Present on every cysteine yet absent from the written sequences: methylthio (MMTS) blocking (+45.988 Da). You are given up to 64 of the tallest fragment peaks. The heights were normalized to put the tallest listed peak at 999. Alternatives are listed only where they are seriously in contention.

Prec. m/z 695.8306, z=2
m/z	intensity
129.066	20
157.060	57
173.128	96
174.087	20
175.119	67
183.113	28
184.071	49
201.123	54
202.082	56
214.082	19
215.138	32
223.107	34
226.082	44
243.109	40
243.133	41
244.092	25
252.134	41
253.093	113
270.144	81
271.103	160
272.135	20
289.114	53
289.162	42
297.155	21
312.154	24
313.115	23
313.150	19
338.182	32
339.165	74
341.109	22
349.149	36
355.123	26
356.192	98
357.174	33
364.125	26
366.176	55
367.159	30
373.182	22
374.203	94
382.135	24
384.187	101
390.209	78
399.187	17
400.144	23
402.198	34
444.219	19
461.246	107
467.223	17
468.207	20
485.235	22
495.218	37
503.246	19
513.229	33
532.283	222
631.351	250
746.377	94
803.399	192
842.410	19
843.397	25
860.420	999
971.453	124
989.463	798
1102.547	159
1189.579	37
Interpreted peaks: 173.128 int. SL-CO; 174.087 a3; 175.119 y1; 183.113 int. SL-H2O; 184.071 b3-H2O; 201.123 int. SL; 202.082 b3; 215.138 int. LE-CO; 226.082 int. EGG-H2O; 243.133 int. LE; 244.092 int. EGG; 271.103 b4-H2O; 272.135 y2-NH3; 289.114 b4; 289.162 y2; 357.174 int. LEGG; 373.182 y3-NH3; 374.203 a5; 384.187 b5-H2O; 390.209 y3; 402.198 b5; 444.219 y4-NH3; 461.246 y4; 513.229 b6-H2O; 532.283 y5; 631.351 y6; 746.377 y7; 803.399 y8; 842.410 y9-H2O; 843.397 y9-NH3; 860.420 y9; 971.453 y10-H2O; 989.463 y10; 1102.547 y11; 1189.579 y12
Best candidate: GGSSLEGGDVAATNR - 99%
Modifications: none | Monoisotopic mass: 1389.6484 Da | Cleavages seen: 12 of 14 | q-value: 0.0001 | Stretches of unproven order: G1-S3

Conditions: Sampled organism(s): Marchantia polymorpha. Digestion protease: trypsin. Fragment spectra were generated by HCD and measured on Orbitrap Exploris 480.